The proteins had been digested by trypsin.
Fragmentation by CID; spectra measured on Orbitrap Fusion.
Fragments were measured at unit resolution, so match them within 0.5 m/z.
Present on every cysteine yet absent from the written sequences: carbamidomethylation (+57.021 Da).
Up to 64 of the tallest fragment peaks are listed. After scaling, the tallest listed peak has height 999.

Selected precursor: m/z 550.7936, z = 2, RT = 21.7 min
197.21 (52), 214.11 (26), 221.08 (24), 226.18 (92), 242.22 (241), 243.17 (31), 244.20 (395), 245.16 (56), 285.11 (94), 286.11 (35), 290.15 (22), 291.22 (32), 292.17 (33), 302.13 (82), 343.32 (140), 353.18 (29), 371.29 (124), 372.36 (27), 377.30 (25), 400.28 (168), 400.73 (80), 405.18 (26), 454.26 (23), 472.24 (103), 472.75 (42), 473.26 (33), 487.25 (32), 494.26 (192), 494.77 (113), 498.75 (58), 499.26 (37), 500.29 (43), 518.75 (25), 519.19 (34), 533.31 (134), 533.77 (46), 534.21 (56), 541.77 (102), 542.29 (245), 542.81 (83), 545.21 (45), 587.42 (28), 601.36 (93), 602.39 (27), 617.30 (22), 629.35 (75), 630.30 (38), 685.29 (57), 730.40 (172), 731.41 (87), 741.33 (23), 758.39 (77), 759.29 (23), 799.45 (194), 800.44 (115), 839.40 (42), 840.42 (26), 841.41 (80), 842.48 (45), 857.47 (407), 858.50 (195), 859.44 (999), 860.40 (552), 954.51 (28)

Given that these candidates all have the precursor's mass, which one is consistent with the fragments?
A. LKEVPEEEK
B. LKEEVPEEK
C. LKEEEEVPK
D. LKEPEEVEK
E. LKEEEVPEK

The answer is C. Compare the matched b and y ions: 8 for A, 9 for B, 14 for C, 6 for D and 10 for E.

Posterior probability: 0.99
Ion assignments: 226.18 [y2-H2O+] | 242.22 [b2+] | 244.20 [y2+] | 343.32 [y3+ or a3+] | 353.18 [b3-H2O+] | 371.29 [b3+] | 372.36 [b3+ isotope] | 454.26 [y4-H2O+] | 472.24 [y4+] | 494.26 [y8++] | 500.29 [b4+] | 541.77 [precursor-H2O++] | 601.36 [y5+] | 602.39 [y5+ isotope] | 629.35 [b5+] | 630.30 [b5+ isotope] | 730.40 [y6+] | 731.41 [y6+ isotope] | 741.33 [b6-NH3+] | 758.39 [b6+] | 759.29 [b6+ isotope] | 839.40 [b7-H2O+] | 841.41 [y7-H2O+] | 857.47 [b7+] | 858.50 [b7+ isotope] | 859.44 [y7+] | 860.40 [y7+ isotope] | 954.51 [b8+]